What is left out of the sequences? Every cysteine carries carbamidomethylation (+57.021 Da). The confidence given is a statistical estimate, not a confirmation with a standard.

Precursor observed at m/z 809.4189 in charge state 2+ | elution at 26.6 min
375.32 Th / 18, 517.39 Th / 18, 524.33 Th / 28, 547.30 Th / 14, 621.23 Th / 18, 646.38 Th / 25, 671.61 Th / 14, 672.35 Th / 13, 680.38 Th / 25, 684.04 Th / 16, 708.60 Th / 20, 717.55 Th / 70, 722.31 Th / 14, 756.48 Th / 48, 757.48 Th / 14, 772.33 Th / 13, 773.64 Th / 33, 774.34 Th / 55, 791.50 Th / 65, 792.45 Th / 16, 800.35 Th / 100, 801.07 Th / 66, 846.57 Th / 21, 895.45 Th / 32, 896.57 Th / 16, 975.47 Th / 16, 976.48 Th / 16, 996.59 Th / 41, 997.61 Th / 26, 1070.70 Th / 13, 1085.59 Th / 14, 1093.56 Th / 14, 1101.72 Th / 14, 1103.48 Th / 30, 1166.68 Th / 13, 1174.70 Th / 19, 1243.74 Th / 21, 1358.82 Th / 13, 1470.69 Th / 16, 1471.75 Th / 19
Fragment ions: 375.32 is y3, 517.39 is y5, 646.38 is y6, 846.57 is y8, 975.47 is y9, 1103.48 is y10, 1174.70 is y11, 717.55 is y14²⁺, 774.34 is y15²⁺, 772.33 is b8, 1101.72 is b11, 1243.74 is b13, 1358.82 is b14, 1471.75 is b15, 1085.59 is y10-H2O, 708.60 is y14-H2O²⁺, 800.35 is precursor-H2O²⁺
Candidate peptides:
#1 ALTGTAQESLEAADIK 0.99
Formula: C68H116N18O27; Calculated mass: 1616.8257 Da; Cleavages seen: 11 of 15; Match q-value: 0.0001; Source protein: MoaD/ThiS family protein (B2M23_04660, A0AAC9W291); Position in protein: 12-27; Species: Eubacterium limosum; Neutral mass: 1616.823 Da; Order not shown by the fragments: T3-T5, S9-L10

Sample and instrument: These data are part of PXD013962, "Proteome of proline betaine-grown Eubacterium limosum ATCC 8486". Biological source: Eubacterium limosum. Conditions of this sample: strain: ATCC 8486; material: cells; medium: defined medium with 50 mM proline betaine; treatment: growth substrate proline betaine. enzyme=trypsin. Instrument | Orbitrap Fusion. MS2 resolution: low (0.5 m/z tolerance).